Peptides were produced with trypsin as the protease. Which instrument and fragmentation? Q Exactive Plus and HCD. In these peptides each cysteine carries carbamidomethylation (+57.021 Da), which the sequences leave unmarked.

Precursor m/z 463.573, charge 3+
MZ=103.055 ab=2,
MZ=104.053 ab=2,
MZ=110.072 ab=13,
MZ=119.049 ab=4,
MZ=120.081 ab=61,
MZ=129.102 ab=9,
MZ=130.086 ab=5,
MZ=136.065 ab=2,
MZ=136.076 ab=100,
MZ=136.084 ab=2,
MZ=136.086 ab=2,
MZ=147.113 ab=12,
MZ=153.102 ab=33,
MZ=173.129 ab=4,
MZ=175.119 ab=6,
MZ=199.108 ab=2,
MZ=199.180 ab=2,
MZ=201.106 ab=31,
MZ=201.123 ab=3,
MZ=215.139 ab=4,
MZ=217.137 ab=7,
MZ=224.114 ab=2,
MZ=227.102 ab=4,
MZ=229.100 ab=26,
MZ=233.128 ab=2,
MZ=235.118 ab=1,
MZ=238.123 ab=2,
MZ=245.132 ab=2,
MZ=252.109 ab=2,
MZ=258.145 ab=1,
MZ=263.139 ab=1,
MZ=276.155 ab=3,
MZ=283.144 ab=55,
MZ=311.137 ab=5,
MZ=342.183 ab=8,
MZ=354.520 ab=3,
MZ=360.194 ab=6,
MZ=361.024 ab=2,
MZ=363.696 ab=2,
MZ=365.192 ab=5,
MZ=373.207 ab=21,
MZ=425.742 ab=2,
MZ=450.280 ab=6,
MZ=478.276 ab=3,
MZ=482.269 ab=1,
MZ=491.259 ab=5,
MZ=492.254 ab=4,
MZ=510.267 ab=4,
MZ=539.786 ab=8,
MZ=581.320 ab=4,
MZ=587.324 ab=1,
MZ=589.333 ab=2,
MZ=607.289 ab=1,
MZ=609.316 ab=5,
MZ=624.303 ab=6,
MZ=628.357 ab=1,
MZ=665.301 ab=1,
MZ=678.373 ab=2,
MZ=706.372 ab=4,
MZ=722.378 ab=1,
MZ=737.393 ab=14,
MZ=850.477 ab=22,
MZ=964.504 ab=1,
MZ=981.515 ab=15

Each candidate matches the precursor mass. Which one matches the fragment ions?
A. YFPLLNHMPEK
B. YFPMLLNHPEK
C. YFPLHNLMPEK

B, sequence YFPMLLNHPEK.

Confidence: 99%
What each peak is: immonium M (104.053), immonium H (110.072), immonium F (120.081), y_1-18 (129.102), y_1-17 (130.086), immonium Y (136.076), y_1 (147.113), int. PE-28 (199.108), int. PM-28 (201.106), int. ML-28 (217.137), int. NH-28 (224.114), int. PE (227.102), int. PM (229.100), int. HP (235.118), int. ML (245.132), int. NH (252.109), y_2-18 (258.145), y_2 (276.155), a_2 (283.144), b_2 (311.137), int. PML (342.183), y_6-18(2+) (360.194), int. LNH (365.192), y_3 (373.207), y_7(2+) (425.742), int. LLNH (478.276), y_8(2+) (491.259), y_4-18 (492.254), y_4 (510.267), y_9(2+) (539.786), y_5-17 (607.289), y_5 (624.303), int. PMLLNH (706.372), y_6 (737.393), y_7 (850.477), y_8 (981.515)